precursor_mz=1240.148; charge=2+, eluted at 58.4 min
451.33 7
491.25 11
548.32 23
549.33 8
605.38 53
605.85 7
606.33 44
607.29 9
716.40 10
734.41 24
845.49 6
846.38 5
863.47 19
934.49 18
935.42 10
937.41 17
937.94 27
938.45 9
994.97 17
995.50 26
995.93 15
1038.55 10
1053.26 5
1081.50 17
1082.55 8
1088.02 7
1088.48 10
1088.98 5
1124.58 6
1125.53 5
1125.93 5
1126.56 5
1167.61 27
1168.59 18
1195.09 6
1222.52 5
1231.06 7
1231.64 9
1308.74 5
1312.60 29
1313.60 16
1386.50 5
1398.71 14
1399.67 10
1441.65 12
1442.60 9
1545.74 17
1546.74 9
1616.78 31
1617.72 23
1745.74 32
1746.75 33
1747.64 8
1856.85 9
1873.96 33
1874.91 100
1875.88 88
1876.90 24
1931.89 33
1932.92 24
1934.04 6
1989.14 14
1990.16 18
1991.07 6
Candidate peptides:
  [+304.2071]-ADDK[+304.2071]EAC[+57.0215]FAEEGPK[+304.2071] (prob. 99%)
PTMs: a TMTpro tag on the N-terminus, a TMTpro tag on K4, carbamidomethylation on C7 and a TMTpro tag on K14 | Elemental formula: C89[13C]21H174N20[15N]6O35S | Intensity explained: 77% | Order not shown by the fragments: A1-D2, A6-C7
Peak assignments: 451.33: y1 | 548.32: y2 | 605.38: y3 | 734.41: y4 | 863.47: y5 | 934.49: y6 | 1081.50: y7 | 1312.60: y9 | 1441.65: y10 | 1873.96: y11 | 937.41: y11++ | 1989.14: y12 | 995.50: y12++ | 491.25: b2 | 1038.55: b4 | 1167.61: b5 | 1398.71: b7 | 1545.74: b8 | 1616.78: b9 | 1745.74: b10 | 1874.91: b11 | 1931.89: b12 | 716.40: y4-H2O | 845.49: y5-H2O | 1856.85: b11-H2O | 1231.06: prec-H2O++ | 549.33: y2 isotope | 935.42: y6 isotope | 1082.55: y7 isotope | 1168.59: b5 isotope | 1313.60: y9 isotope | 1399.67: b7 isotope | 1442.60: y10 isotope | 1546.74: b8 isotope | 1617.72: b9 isotope | 1746.75: b10 isotope | 1875.88: b11 isotope | 1932.92: b12 isotope | 1990.16: y12 isotope

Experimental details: The sample originates from Macaca mulatta. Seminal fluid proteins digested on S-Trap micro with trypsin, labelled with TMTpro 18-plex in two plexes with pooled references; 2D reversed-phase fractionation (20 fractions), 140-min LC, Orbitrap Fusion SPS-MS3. The sample: run type: fraction series; material: seminal fluid; mixed conditions: pre-THC, moderate THC, heavy THC and post-discontinuation samples plus pooled reference. The protein sample was treated with trypsin for digestion. Tandem mass spectra were obtained on Orbitrap Fusion. The fragment scans are low resolution (about ±0.5 m/z).